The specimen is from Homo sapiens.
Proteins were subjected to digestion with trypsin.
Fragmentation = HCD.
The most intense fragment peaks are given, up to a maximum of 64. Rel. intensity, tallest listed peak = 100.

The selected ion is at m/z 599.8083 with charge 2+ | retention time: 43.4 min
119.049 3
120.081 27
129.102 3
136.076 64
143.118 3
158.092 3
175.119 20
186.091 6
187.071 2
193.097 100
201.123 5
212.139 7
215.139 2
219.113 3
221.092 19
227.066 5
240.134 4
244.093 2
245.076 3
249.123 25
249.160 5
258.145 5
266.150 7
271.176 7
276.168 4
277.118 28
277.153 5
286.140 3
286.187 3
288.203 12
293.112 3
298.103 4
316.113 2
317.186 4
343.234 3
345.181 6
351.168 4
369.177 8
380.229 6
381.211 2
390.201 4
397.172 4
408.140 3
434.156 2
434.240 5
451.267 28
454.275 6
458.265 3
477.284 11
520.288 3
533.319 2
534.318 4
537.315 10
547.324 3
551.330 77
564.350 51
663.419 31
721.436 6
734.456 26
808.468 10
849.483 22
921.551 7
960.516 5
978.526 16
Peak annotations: 175.119 [y1 +R], 288.203 [y2 +L], 451.267 [y3 +Y], 564.350 [y4 +L], 663.419 [y5 +V], 734.456 [y6 +A], 849.483 [y7 +D], 978.526 [y8 +E], 221.092 [b2 +GY], 158.092 [y1-NH3], 271.176 [y2-NH3], 434.240 [y3-NH3], 547.324 [y4-NH3], 960.516 [y8-H2O], 193.097 [a2], 187.071 [int. DA], 227.066 [int. ED-H2O], 245.076 [int. ED], 249.160 [int. LY-CO], 277.153 [int. LY], 286.140 [int. DAV], 293.112 [int. YE], 298.103 [int. EDA-H2O], 316.113 [int. EDA], 408.140 [int. YED], 136.076 [immonium Y]
Hits:
1. GYEDAVLYLR	99%
Monoisotopic mass: 1197.6030 Da | Explained intensity: 58% | Bond coverage: 8 of 9 | Species: Homo sapiens